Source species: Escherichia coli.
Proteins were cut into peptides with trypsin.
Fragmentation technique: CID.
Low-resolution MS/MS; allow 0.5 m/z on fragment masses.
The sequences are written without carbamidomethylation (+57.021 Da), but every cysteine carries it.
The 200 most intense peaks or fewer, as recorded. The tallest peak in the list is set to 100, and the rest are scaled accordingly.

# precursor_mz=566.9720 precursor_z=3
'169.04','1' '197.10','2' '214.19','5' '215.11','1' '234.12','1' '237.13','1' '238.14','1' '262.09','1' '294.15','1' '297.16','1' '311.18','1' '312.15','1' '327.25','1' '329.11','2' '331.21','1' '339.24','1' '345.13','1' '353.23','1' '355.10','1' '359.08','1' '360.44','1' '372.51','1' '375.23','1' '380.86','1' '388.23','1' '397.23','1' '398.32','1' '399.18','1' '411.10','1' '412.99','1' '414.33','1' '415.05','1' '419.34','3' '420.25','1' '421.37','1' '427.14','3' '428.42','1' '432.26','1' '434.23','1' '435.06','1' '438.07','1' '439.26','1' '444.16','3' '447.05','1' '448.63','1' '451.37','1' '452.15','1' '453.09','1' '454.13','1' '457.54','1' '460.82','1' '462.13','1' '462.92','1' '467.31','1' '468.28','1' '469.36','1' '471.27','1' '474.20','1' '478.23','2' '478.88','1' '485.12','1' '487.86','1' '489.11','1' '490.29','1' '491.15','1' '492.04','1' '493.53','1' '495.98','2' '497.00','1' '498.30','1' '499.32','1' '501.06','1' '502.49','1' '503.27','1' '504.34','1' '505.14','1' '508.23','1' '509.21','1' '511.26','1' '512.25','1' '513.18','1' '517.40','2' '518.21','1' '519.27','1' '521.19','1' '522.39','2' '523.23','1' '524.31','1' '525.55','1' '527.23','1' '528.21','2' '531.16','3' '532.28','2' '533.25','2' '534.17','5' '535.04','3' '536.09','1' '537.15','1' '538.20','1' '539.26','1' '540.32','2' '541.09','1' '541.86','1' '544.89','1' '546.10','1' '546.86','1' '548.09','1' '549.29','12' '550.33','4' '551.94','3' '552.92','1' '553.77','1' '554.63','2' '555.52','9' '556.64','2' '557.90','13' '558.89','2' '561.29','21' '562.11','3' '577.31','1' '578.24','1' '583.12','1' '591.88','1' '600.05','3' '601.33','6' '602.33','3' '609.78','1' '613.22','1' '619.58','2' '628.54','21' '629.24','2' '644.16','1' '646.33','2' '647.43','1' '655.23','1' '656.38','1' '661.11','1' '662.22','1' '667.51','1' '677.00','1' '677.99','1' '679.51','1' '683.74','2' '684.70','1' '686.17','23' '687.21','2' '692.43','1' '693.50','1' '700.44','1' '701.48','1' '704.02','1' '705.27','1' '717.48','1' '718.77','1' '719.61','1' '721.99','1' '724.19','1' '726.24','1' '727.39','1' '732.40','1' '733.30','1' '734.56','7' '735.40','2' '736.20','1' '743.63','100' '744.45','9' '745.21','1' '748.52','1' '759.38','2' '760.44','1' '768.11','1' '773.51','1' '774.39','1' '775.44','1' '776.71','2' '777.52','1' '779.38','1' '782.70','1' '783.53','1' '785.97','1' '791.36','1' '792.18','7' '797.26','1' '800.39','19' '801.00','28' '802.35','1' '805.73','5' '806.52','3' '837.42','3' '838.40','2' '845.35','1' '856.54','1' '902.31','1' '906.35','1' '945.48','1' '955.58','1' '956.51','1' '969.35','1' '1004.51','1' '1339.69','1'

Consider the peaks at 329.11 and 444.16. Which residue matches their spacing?
With a residue mass of 115.03, aspartate (D) matches the gap of 115.05.

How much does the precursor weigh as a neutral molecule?
Subtract 1.00728 from the m/z and multiply the result by 3: 1697.894 Da.

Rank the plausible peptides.
- VNDDGSRPVLEELKK (secure, 99%)

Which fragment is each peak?
y8++ (478.23), y10++ (600.05), y11++ (628.54), y11+++ (419.34), y12++ (686.17), y13++ (743.63), y14++ (800.39), y14+++ (534.17), b2 (214.19), b3 (329.11), b4 (444.16), y13-H2O++ (734.56), b4-NH3 (427.14), prec-H2O+++ (561.29)

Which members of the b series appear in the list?
b2, b3 and b4.

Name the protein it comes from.
D-lactate dehydrogenase (ldhA, P52643), residues 52 to 66.

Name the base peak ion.
That's y13++ at m/z 743.63, in other words the last 13 residues (DDGSRPVLEELKK), charge 2+.

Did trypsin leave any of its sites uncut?
After K14; 1 in total.